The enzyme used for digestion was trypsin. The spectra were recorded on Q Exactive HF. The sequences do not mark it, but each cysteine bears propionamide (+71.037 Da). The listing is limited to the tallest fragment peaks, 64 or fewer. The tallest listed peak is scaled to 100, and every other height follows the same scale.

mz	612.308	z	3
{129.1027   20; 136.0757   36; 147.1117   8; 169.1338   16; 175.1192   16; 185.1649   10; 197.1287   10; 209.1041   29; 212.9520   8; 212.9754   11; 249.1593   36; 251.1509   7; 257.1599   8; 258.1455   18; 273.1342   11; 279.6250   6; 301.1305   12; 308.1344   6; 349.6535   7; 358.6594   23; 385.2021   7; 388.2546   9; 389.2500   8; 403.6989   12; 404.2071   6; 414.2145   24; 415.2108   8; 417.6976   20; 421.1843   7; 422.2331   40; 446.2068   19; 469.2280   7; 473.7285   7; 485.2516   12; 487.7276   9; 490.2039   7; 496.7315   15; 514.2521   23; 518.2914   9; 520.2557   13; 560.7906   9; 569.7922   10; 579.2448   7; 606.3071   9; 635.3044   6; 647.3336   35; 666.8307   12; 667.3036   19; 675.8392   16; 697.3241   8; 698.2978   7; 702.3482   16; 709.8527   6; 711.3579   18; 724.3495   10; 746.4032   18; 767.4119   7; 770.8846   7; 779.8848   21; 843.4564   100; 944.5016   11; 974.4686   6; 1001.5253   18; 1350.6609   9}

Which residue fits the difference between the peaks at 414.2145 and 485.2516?
The difference is 71.0371, which corresponds to alanine (A), residue mass 71.0371.

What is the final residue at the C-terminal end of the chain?
R, that is, arginine.

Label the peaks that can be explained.
175.1192 y1
389.2500 y3
518.2914 y4
647.3336 y5
746.4032 y6
843.4564 y7
422.2331 y7^2
944.5016 y8
1001.5253 y9
569.7922 y10^2
1350.6609 y12
675.8392 y12^2
711.3579 y13^2
779.8848 y14^2
520.2557 y14^3
414.2145 b3
485.2516 b4
697.3241 b6
417.6976 b7^2
446.2068 b8^2
496.7315 b9^2
560.7906 y10-H2O^2
666.8307 y12-H2O^2
702.3482 y13-H2O^2
770.8846 y14-H2O^2
487.7276 b9-H2O^2
249.1593 a2
606.3071 precursor-H2O^3
169.1338 PV-CO internal
197.1287 PV internal
209.1041 HA internal
251.1509 LH internal
421.1843 HAPD internal
136.0757 imm Y

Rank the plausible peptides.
{"YLHAPDHGTPVEETLR": "high"}